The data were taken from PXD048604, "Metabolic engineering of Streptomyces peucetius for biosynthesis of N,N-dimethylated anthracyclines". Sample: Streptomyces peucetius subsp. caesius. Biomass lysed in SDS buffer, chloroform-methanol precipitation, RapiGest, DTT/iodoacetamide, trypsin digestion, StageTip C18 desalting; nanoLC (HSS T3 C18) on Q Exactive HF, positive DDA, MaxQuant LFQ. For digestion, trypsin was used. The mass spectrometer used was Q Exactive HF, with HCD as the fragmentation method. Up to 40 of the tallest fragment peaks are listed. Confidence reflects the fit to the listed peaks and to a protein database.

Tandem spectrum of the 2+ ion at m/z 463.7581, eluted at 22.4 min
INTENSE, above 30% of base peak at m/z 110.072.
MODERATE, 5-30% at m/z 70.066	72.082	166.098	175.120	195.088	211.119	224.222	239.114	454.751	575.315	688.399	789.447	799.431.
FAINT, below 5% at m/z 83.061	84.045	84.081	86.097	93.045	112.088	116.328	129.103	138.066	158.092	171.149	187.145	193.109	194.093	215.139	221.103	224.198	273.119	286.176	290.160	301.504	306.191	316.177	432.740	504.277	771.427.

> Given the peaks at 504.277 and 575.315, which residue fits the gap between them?
A residue mass of 71.037, that of alanine (A), matches the observed gap of 71.038.

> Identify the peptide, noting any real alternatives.
#1 HTIATLDR (firm)

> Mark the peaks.
m/z 175.12: y1
m/z 504.28: y4
m/z 575.32: y5
m/z 688.40: y6
m/z 789.45: y7
m/z 239.11: b2
m/z 158.09: y1-NH3
m/z 273.12: y2-NH3
m/z 221.10: b2-H2O
m/z 211.12: a2
m/z 454.75: prec-H2O++
m/z 187.15: internal TI-CO
m/z 215.14: internal TI
m/z 286.18: internal TIA
m/z 86.10: Imm-L/I
m/z 110.07: Imm-H
m/z 112.09: Imm-R-NH3

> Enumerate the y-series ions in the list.
y1, y4, y5, y6 and y7.

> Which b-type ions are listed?
b2.